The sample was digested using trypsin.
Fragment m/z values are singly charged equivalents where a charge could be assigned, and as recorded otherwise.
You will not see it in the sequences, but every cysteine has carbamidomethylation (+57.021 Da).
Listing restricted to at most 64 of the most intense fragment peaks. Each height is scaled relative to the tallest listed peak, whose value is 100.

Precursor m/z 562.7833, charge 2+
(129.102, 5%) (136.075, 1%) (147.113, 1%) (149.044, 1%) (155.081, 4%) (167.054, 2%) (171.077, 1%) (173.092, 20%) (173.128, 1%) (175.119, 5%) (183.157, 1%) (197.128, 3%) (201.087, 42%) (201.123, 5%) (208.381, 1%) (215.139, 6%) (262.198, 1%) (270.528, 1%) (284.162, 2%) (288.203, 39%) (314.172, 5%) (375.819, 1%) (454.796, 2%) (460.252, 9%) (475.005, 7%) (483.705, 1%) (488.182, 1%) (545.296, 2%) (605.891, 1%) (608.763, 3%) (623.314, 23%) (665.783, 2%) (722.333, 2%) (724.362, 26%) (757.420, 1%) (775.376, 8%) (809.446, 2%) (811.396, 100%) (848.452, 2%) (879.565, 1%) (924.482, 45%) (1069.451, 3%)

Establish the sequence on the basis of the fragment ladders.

Neutral precursor mass: 1123.552 Da, from m/z 562.7833 at charge 2+.

y ladder, starting at 19.018 for water plus a proton, read from the C-terminus:
y1 175.119: +156.101 = R
y2 288.203: +113.084 = L/I
y4 460.252: +172.049 = a gap that fits D + G (order open)
y5 623.314: +163.062 = Y
y6 724.362: +101.048 = T
y7 811.396: +87.034 = S
y8 924.482: +113.086 = L/I
Delta (MH+ - last y): 200.08 = a gap that fits A + E (order open)

Series: b; read from: N-terminus; start: a proton (1.007):
b2 201.087: +200.080 = a gap that fits A + E (order open)
b3 314.172: +113.085 = L/I
b? 722.333: +408.161 = an unread stretch
Step from the last b ion to MH+ less water: 384.22 = an unread stretch

Between the cleavages of b 722.333 and y 460.252, by the precursor mass: 57.02 = G
Between the cleavages of b 722.333 and y 288.203, by the precursor mass: 115.03 = D

These singly charged ions give only part of the sequence: (200.080 Da)LSTYGDLR. Each L may be isoleucine.

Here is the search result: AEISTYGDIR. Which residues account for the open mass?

Gap 200.080 -> AE (200.080)
The peptide's calculated mass is 1123.551 Da.

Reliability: near certain, 99%
Fragment matches: 136.08 imm Y, 173.09 a_2, 173.13 internal IS-CO, 175.12 y_1, 201.09 b_2, 201.12 internal IS, 288.20 y_2, 314.17 b_3, 460.25 y_4, 623.31 y_5, 722.33 b_7, 724.36 y_6, 811.40 y_7, 924.48 y_8